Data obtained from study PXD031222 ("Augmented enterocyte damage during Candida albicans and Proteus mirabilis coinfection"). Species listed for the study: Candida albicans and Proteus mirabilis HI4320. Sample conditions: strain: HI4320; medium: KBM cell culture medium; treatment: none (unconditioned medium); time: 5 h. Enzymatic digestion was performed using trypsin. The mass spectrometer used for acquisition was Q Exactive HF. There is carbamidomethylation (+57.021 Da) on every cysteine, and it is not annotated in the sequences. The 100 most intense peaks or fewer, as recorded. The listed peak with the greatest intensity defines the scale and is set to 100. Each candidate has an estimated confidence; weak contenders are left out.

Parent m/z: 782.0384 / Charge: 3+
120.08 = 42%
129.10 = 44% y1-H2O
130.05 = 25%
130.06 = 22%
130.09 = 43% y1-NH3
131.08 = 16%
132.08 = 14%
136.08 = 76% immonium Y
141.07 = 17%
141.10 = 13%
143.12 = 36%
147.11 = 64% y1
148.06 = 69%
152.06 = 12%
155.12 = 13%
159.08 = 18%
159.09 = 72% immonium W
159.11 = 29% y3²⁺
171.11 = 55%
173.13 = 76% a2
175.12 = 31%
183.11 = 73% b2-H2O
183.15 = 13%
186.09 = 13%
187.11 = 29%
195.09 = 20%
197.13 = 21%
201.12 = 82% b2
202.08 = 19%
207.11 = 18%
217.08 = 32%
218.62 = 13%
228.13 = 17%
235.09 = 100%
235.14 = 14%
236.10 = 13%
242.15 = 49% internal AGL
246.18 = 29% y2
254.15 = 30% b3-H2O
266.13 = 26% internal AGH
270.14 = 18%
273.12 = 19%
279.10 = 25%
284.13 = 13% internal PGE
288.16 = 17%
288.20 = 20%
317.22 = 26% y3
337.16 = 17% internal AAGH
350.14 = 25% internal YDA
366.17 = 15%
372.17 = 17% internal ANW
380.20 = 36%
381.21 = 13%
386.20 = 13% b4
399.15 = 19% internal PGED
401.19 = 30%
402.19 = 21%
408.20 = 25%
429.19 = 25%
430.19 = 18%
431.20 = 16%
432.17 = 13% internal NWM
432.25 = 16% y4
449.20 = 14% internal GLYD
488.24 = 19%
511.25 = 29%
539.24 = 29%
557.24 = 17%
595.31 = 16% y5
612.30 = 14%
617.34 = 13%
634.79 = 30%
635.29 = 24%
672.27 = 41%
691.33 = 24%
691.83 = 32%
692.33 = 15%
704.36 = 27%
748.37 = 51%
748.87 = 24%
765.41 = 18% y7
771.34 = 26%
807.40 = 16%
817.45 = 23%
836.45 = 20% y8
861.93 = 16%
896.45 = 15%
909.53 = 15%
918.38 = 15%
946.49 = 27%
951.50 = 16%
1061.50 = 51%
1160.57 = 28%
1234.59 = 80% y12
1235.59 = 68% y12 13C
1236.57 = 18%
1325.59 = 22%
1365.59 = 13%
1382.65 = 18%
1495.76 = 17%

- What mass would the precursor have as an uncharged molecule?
  From (m/z − 1.00728) × 3 we get 2343.093 Da.

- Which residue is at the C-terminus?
  Residue: lysine (K).

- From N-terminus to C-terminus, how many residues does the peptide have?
  Length: 23 residues.

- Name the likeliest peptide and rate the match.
  1) LSANWMAAAGHPGEDAGLYDAVK: confident

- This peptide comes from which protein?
  Phosphoribosylformylglycinamidine synthase (purL, B4EZW3, Proteus mirabilis), residues 735 to 757.

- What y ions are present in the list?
  y1, y2, y3, y4, y5, y7, y8 and y12.